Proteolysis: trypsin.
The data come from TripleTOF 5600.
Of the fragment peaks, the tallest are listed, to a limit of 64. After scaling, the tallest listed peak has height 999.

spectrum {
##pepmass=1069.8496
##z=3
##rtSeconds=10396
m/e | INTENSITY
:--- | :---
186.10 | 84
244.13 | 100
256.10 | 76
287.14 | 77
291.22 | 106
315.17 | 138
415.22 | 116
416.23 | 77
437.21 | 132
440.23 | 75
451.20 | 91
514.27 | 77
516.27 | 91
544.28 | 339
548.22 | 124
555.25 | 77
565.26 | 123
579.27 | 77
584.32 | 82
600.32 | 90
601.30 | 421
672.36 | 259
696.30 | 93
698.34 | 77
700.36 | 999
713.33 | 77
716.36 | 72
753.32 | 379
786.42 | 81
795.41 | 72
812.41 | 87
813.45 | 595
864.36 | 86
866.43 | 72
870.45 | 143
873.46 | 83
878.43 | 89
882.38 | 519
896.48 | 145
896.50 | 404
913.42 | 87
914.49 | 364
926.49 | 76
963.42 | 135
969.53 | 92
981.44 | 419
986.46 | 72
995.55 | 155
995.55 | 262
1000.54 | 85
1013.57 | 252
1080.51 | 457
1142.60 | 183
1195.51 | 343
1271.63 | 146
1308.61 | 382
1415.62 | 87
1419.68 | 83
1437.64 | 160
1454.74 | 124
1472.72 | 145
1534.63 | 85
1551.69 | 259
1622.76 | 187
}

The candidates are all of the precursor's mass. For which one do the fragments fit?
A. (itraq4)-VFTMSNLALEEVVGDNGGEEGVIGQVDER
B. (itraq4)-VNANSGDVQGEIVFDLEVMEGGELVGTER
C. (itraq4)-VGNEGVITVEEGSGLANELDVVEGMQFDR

Answer: C

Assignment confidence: very strong, 99%
Peak annotations: 437.21 = y3; 565.26 = y4; 696.30 = y5; 753.32 = y6; 882.38 = y7; 981.44 = y8; 1080.51 = y9; 1195.51 = y10; 1308.61 = y11; 1437.64 = y12; 1551.69 = y13; 1622.76 = y14; 544.28 = b4; 601.30 = b5; 700.36 = b6; 813.45 = b7; 914.49 = b8; 1013.57 = b9; 1142.60 = b10; 1271.63 = b11; 1472.72 = b14; 864.36 = y7-18; 963.42 = y8-18; 896.50 = b8-18; 995.55 = b9-18; 1454.74 = b14-18